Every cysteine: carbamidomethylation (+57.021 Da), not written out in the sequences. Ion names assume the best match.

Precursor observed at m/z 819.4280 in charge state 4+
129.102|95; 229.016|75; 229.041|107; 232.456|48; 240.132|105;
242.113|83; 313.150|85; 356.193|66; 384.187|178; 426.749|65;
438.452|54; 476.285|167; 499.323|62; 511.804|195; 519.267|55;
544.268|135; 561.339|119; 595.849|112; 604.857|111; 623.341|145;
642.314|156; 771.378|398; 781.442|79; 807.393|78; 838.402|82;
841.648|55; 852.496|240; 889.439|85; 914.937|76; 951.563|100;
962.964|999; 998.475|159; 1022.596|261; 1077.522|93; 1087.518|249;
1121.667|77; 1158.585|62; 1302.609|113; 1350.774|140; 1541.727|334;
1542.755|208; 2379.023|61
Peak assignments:
1087.518: y10
544.268: y10++
1302.609: y13 +GSA
1541.727: y16 +PAA
771.378: y16++
962.964: y21++
642.314: y21+++
998.475: y22++ +A
1077.522: y24++ +SA
499.323: b5
852.496: b10
426.749: b10++
951.563: b11 +V
476.285: b11++
1022.596: b12 +A
511.804: b12++
1121.667: b13 +V
561.339: b13++
604.857: b14++ +S
1350.774: b16 +AA
595.849: b14-H2O++
240.132: internal-AAP
242.113: internal-PGS
313.150: internal-APGS
384.187: internal-PGSAA
Putative peptide: KLASVPAGGAVAVSAAPGSAAPAAGSAPAAAEEKKDE
Match confidence: very likely
Modified residues: none | Elemental formula: C140H232N40O50 | Calculated monoisotopic mass: 3273.6841 Da | Protein match: Large ribosomal subunit protein P2 (RPLP2, P05387) | Protein's organism: Homo sapiens

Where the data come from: The sample is from Homo sapiens. The sample: material: frontal cortex; clinical group: Alzheimer's disease. Enzyme: Lys-N. The instrument was Orbitrap Eclipse, and the fragmentation method was HCD.